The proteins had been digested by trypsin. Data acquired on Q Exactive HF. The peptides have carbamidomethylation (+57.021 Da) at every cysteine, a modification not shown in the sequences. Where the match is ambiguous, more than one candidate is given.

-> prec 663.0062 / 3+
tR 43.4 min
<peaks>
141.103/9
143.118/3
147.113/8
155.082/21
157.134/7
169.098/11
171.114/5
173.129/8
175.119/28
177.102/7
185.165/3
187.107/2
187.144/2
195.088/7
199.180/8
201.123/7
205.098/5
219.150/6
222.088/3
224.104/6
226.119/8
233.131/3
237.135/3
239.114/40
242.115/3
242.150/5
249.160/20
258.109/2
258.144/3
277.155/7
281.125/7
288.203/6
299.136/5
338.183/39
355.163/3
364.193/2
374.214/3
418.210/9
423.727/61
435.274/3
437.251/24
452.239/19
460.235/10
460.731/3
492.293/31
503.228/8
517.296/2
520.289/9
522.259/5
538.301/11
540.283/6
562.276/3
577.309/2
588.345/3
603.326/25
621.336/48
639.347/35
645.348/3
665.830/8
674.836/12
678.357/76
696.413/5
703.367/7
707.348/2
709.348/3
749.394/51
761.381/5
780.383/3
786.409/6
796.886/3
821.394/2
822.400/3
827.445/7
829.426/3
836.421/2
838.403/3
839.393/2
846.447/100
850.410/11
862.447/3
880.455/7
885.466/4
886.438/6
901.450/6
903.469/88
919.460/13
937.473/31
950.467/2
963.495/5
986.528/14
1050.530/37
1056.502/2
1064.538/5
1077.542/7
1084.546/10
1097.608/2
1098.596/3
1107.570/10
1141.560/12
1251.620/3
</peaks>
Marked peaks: y1 (175.119), y2 (288.203), y3 (435.274), y4 (492.293), y7 (749.394), y8 (846.447), y8++ (423.727), y9 (903.469), y9++ (452.239), y10 (1050.530), y13 (1251.620), y14++ (674.836), b2 (239.114), b3 (338.183), b4 (437.251), b5 (538.301), b6 (639.347), b9 (880.455), b10 (937.473), b11 (1084.546), b12 (1141.560), b18++ (850.410), y8-NH3 (829.426), y9-H2O (885.466), y9-NH3 (886.438), y14-H2O++ (665.830), b5-H2O (520.289), b6-H2O (621.336), b9-H2O (862.447), b10-H2O (919.460), b10-H2O++ (460.235), b12-H2O++ (562.276), int. PG (155.082), int. VT-CO (173.129), int. GF-CO (177.102), int. VT (201.123), int. GF (205.098), int. PGS-H2O (224.104), int. HV (237.135), int. PGS (242.115), int. GGE[Methyl] (258.109), int. PGSG (299.136), int. PGGE[Methyl] (355.163), int. PGSGFG (503.228)
Possible identities:
#1 THVVTTPGSGFGPGGE[Methyl]GFIR - less likely